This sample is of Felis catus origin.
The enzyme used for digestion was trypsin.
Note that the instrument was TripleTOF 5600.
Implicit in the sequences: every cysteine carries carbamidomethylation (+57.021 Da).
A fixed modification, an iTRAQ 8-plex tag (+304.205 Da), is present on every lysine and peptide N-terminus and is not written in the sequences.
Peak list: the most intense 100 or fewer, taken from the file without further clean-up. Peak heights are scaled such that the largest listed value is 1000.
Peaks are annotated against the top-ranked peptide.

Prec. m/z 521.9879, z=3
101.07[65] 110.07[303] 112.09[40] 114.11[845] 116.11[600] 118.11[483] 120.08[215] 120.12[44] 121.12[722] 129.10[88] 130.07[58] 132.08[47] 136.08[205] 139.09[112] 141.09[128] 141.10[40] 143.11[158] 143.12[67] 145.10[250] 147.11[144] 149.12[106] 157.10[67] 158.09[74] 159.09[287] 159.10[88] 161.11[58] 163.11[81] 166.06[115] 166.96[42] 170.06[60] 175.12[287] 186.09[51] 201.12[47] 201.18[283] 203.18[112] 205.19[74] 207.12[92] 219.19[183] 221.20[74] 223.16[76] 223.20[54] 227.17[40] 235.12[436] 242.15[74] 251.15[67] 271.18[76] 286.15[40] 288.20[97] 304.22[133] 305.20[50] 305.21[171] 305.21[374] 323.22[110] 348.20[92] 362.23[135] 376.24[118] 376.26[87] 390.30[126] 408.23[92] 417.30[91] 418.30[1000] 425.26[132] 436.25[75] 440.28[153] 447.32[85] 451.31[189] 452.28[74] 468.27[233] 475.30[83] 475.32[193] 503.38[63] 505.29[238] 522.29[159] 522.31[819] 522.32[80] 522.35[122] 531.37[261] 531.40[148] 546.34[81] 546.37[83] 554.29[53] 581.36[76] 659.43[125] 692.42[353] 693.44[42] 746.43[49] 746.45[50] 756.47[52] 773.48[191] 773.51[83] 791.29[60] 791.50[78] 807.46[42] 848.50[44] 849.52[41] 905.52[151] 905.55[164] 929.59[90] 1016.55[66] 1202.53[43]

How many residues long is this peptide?
It contains 12 residues.

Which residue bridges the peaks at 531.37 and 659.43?
Between the peaks lies a gap of 128.06, matching glutamine (Q), for which the residue mass is 128.06.

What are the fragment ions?
175.12 -> y1, 288.20 -> y2, 425.26 -> y3, 692.42 -> y6, 791.50 -> y7, 848.50 -> y8, 905.52 -> y9, 418.30 -> b1, 531.37 -> b2, 659.43 -> b3, 773.48 -> b5, 929.59 -> b7, 158.09 -> y1-NH3, 271.18 -> y2-NH3, 408.23 -> y3-NH3, 505.29 -> y4-NH3, 1016.55 -> y10-NH3, 756.47 -> b5-NH3, 390.30 -> a1, 503.38 -> a2, 348.20 -> IPH internal, 101.07 -> immonium Q, 110.07 -> immonium H, 112.09 -> immonium R-NH3, 305.21 -> intact tag, 114.11 -> reporter ion, 116.11 -> reporter ion, 118.11 -> reporter ion, 120.12 -> reporter ion, 121.12 -> reporter ion

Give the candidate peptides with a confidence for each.
  ILQGGVGIPHIR (confidence 99%)

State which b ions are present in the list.
b1, b2, b3, b5 and b7.

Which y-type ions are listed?
y1, y2, y3, y6, y7, y8 and y9.

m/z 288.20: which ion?
m/z 288.20 = y2; the last 2 residues (IR), charge 1+.

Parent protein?
non-specific serine/threonine protein kinase (CSNK1A1, A0ABI7Z8I3), residues 66 to 77.